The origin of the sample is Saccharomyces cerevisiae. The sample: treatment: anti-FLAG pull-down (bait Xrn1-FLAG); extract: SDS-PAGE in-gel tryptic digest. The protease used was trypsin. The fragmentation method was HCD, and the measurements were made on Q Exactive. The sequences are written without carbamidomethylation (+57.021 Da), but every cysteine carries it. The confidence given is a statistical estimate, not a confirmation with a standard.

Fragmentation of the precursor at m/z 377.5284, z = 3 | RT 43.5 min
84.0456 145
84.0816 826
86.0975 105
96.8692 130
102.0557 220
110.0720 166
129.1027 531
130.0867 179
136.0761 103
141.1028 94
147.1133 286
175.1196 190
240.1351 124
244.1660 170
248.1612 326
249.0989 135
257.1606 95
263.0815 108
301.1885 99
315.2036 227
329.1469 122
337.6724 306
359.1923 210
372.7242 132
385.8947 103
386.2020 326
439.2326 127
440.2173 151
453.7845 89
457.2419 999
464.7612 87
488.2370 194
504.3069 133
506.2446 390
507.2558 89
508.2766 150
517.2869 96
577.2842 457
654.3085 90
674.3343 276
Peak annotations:
147.1133 → y1
248.1612 → y2
506.2446 → y4
577.2842 → y5
674.3343 → y6
337.6724 → y6^2+
257.1606 → b2
386.2020 → b3
457.2419 → b4
129.1027 → y1-H2O
130.0867 → y1-NH3
359.1923 → y3-H2O
488.2370 → y4-H2O
240.1351 → b2-NH3
439.2326 → b4-H2O
440.2173 → b4-NH3
329.1469 → internal-QEA
84.0456 → imm E-H2O
84.0816 → imm K-NH3
102.0557 → imm E
Assignment: KQEAPAEETK
Confidence: near certain
Matched intensity: 72%
Source protein: Dihydrolipoyllysine-residue acetyltransferase component of pyruvate dehydrogenase complex, mitochondrial (LAT1, P12695)
Organism: Saccharomyces cerevisiae
Observed mass: 1129.563 Da